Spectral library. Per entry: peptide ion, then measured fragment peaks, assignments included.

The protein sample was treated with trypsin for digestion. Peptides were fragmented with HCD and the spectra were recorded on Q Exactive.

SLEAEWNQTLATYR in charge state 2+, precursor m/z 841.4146
```
120.081 : 57
129.102 : 75
136.076 : 40 (immonium Y)
143.118 : 26
159.091 : 26 (immonium W)
173.128 : 100 (a2)
175.119 : 74 (y1)
183.112 : 25 (b2-18)
185.129 : 27 (int LA)
199.180 : 30
200.139 : 41
201.087 : 24 (int EA)
201.123 : 97 (b2)
228.134 : 45
229.118 : 38
244.093 : 26
330.166 : 49 (b3)
338.181 : 29 (y2)
399.261 : 50
401.203 : 30 (b4)
439.230 : 48 (y3)
469.222 : 28
486.268 : 79
510.268 : 49 (y4)
623.352 : 27 (y5)
633.335 : 24
683.323 : 24
724.401 : 45 (y6)
823.434 : 26
824.422 : 32
852.461 : 38 (y7)
854.377 : 29
855.366 : 49
966.499 : 82 (y8)
1031.439 : 26
1152.578 : 99 (y9)
1239.637 : 26
1240.644 : 40
1281.624 : 42 (y10)
1352.656 : 36 (y11)
```
Posterior probability: 99%

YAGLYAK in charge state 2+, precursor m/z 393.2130
```
70.066 : 6
72.082 : 15
84.045 : 3
84.081 : 6 (immonium K-17)
86.097 : 28 (immonium L/I)
88.040 : 3
91.055 : 2
96.820 : 7
101.071 : 3 (int AG-28)
119.050 : 3
120.081 : 8
129.066 : 2 (int AG)
129.102 : 12 (y1-18)
130.086 : 4 (y1-17)
133.061 : 2
136.076 : 100 (immonium Y)
143.118 : 3 (int GL-28)
147.044 : 4
147.113 : 10 (y1)
171.113 : 2 (int GL)
175.119 : 6
207.113 : 34 (a2)
218.150 : 12 (y2)
235.107 : 9 (b2)
242.150 : 3 (int AGL)
272.124 : 2
294.181 : 2
313.189 : 2
334.176 : 7 (int GLY)
358.696 : 2
377.220 : 2 (a4)
381.212 : 8 (y3)
402.245 : 6
405.214 : 3 (b4)
494.299 : 3 (y4)
505.262 : 2
512.299 : 2
515.328 : 4
551.318 : 20 (y5)
622.355 : 15 (y6)
```
Posterior probability: 99%